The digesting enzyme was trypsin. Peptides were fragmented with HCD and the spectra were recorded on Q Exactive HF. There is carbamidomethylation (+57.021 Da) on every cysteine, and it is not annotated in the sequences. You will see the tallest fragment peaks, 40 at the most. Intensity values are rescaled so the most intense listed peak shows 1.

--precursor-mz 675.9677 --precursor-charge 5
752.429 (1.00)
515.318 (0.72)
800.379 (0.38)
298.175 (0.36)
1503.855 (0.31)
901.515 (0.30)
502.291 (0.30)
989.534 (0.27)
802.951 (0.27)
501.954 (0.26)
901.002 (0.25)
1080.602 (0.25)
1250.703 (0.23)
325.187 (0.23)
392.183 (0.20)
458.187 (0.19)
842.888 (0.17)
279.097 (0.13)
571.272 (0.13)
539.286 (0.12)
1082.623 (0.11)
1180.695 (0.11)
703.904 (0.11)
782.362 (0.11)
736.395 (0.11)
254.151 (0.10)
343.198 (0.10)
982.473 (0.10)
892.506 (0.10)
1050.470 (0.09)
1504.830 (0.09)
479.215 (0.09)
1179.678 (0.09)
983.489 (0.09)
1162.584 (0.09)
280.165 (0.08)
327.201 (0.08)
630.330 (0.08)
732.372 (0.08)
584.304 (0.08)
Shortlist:
  TQLPSGSELSLYDIAPVTPGVAVDLSHIPTAVK - probable
Elemental formula: C152H247N37O49
Explained intensity: 78%
Precursor neutral mass: 3374.802 Da
Order not shown by the fragments: T1-L3, P4-G6, S7-E8, L9-A15, P16-V17, G20-V21, D24-I28, P29-K33
Marked peaks: y15++ 752.429, y5 515.318, b8 800.379, LPS internal 298.175, y15 1503.855, y15+++ M+1 502.291, y16++ 802.951, y15+++ 501.954, y18++ 901.002, y10 1080.602, y12 1250.703, b3-H2O 325.187, LYD internal 392.183, PSGSE internal 458.187, YD internal 279.097, PSGSEL internal 571.272, y14++ 703.904, b8-H2O 782.362, PGV internal 254.151, b3 343.198, b10-H2O 982.473, y18-NH3++ 892.506, SLYD internal 479.215, y11 1179.678, LPS-H2O internal 280.165, GVAV internal 327.201, b6 584.304